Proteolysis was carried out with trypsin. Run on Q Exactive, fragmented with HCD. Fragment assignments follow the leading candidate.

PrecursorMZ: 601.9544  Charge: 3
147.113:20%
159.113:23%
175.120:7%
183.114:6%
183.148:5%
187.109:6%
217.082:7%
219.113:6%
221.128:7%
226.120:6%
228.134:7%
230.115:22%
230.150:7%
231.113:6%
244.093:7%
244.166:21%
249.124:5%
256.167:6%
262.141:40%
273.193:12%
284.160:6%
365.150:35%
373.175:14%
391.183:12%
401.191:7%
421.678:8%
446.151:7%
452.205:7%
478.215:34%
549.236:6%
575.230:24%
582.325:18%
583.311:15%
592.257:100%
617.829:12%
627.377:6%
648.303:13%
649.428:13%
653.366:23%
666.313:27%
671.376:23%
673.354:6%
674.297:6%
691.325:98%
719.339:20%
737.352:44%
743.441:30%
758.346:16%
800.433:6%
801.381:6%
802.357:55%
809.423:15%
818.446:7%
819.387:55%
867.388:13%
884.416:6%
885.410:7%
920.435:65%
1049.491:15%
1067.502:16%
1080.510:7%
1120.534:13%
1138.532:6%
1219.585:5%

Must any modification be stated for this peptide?
Yes. Modification(s): dioxidation on C3.

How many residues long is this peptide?
Number of residues: 16.

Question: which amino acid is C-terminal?
K (lysine).

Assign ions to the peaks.
147.11 = y1 | 262.14 = y2 | 391.18 = y3 | 478.22 = y4 | 592.26 = y5 | 691.33 = y6 | 819.39 = y7 | 920.44 = y8 | 1067.50 = y9 | 1138.53 = y10 | 230.15 = b2 | 365.15 = b3 | 666.31 = b6 | 737.35 = b7 | 884.42 = b8 | 373.18 = y3-H2O | 575.23 = y5-NH3 | 674.30 = y6-NH3 | 801.38 = y7-H2O | 802.36 = y7-NH3 | 401.19 = y7-H2O^2 | 452.21 = y8-NH3^2 | 1049.49 = y9-H2O | 1120.53 = y10-H2O | 549.24 = b5-H2O | 648.30 = b6-H2O | 719.34 = b7-H2O | 867.39 = b8-NH3 | 217.08 = int. SE | 219.11 = int. AF | 221.13 = int. FT-CO | 228.13 = int. QV | 230.12 = int. TQ | 231.11 = int. FT-H2O | 249.12 = int. FT | 446.15 = int. NSED

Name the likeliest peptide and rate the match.
KTC[Dioxidation]TTVAFTQVNSEDK [90%]